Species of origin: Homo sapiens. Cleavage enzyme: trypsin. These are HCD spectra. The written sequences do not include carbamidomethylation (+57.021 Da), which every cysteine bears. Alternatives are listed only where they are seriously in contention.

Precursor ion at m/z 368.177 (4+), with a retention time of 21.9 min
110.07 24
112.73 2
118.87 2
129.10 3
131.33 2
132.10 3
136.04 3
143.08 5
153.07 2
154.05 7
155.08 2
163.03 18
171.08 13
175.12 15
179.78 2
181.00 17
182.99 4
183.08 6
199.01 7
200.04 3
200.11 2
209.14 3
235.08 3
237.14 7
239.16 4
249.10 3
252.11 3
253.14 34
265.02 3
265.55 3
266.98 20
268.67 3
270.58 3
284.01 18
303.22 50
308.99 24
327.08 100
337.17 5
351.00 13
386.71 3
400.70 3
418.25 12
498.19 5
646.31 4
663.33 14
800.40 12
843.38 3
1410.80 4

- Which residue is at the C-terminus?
  Arginine, written R.

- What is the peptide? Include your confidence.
  SM(ox)AQHVHNMDKR 99%

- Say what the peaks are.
  * 110.07 = imm. H
* 171.08 = b2-CH4SO
* 175.12 = y1
* 235.08 = b2
* 303.22 = y2
* 337.17 = int AQH
* 400.70 = y6(2+)
* 418.25 = y3
* 498.19 = int HNMD
* 663.33 = y5
* 800.40 = y6

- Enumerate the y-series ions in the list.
  y1, y2, y3, y5 and y6.

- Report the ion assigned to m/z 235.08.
  The ion observed at m/z 235.08 is b2. It represents the first 2 residues (SM), charge 1+.

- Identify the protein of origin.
  Dedicator of cytokinesis protein 8 (DOCK8, Q8NF50), residues 993 to 1004.